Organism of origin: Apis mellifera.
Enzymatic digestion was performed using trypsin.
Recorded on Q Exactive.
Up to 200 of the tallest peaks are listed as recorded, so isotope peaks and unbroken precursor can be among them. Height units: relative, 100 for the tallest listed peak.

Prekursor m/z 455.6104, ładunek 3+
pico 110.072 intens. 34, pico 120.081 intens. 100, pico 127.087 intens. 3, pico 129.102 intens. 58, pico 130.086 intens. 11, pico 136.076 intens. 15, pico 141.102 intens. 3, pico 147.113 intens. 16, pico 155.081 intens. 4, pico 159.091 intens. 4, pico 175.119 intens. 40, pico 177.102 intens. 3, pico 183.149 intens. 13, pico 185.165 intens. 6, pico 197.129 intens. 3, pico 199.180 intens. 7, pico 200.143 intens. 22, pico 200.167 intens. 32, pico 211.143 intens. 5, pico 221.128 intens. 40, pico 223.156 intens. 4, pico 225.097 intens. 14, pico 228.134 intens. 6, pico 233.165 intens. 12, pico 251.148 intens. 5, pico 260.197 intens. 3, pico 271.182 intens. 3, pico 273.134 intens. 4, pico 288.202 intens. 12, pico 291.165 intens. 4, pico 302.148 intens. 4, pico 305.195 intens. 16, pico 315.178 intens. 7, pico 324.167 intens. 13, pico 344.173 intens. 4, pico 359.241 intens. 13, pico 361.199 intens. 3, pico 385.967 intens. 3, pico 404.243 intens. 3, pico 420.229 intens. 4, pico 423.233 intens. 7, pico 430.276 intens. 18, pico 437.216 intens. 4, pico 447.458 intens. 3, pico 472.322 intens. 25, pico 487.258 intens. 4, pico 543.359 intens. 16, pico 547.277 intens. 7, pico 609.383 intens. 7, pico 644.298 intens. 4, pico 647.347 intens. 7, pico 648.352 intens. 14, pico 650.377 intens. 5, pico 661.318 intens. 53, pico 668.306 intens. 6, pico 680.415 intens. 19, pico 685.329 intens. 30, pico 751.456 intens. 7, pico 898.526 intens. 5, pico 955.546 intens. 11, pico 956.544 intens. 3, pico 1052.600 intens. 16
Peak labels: 175.119 (y(1)); 288.202 (y(2)); 359.241 (y(3)); 430.276 (y(4)); 543.359 (y(5)); 680.415 (y(6)); 751.456 (y(7)); 898.526 (y(8)); 955.546 (y(9)); 1052.600 (y(10)); 197.129 (b(4)-NH3 2+); 302.148 (internal PGF); 110.072 (immonium H); 120.081 (immonium F); 956.544 (y(9) iso1)
Top hit: IKAPGFAHLAALR, 99%
Modified residues: none; Molecular formula: C64H105N19O14; Calculated monoisotopic mass: 1363.8088 Da; Precursor mass error: +0.4 ppm; Intensity explained: 36%; Backbone bonds with an ion: 10 of 12; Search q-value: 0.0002; Source protein: Complex I-49kD (413891, A0A7M7IJJ4); Protein positions: 447-459; Protein's organism: Apis mellifera; Neutral mass: 1363.809 Da; Order not fixed by the main ion series: I1-A3